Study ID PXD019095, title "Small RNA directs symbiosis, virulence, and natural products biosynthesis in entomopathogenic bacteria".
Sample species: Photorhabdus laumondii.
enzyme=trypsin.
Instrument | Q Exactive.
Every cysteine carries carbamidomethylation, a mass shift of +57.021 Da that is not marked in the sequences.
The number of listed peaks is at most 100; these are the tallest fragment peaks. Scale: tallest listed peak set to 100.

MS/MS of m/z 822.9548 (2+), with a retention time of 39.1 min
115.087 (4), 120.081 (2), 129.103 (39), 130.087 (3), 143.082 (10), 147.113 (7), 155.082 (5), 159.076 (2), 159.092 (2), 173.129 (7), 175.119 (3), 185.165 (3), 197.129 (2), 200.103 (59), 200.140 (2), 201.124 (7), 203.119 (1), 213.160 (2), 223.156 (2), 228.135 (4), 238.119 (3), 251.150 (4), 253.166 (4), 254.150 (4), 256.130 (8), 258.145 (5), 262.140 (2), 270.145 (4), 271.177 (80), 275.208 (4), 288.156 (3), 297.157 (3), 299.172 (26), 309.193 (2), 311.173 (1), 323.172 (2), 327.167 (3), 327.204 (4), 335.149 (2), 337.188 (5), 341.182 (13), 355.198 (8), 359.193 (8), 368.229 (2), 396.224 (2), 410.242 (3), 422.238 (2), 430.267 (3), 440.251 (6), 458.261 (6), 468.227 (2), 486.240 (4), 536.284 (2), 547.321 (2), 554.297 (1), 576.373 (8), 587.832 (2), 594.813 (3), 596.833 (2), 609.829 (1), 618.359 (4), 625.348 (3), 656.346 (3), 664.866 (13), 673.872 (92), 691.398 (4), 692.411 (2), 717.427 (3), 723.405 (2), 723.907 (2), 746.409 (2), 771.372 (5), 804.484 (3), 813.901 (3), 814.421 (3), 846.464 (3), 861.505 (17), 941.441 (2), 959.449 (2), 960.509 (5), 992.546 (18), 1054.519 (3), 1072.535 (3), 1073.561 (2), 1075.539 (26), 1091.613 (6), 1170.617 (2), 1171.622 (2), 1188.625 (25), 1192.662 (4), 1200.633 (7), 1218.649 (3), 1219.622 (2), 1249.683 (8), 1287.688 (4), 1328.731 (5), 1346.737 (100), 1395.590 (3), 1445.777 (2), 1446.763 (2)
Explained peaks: a2 at 115.087; y1-H2O at 129.103; y1-NH3 at 130.087; b2 at 143.082; y1 at 147.113; int(PG) at 155.082; int(GT) at 159.076; int(TV-CO) at 173.129; int(VP) at 197.129; b3 at 200.103; int(TV) at 201.124; int(AGV) at 228.135; int(PGT-H2O) at 238.119; int(GVP) at 254.150; int(PGT) at 256.130; int(GTV) at 258.145; a4 at 271.177; y2 at 275.208; b4 at 299.172; int(GVPG) at 311.173; int(VPGT) at 355.198; a5 at 368.229; b5 at 396.224; int(STLK) at 430.267; int(PGTVM) at 486.240; b7-H2O at 536.284; b7 at 554.297; y5 at 576.373; y11-H2O^2+ at 587.832; y11^2+ at 596.833; y12^2+ at 625.348; y13-H2O^2+ at 664.866; y13^2+ at 673.872; y6 at 691.398; y6 M+1 at 692.411; y14^2+ at 723.405; y14^2+ M+1 at 723.907; y7 at 804.484; y8 at 861.505; y9 at 992.546; y10 at 1091.613; y11 at 1192.662; y12 at 1249.683; y13-H2O at 1328.731; y13 at 1346.737
First choice: AAGVPGTVMGLDSTLKK, probability 99%
Chemical formula: C71H125N19O23S; Taxon: Photorhabdus laumondii; Measured neutral mass: 1643.895 Da; Residues whose order the peaks leave open: S13-L15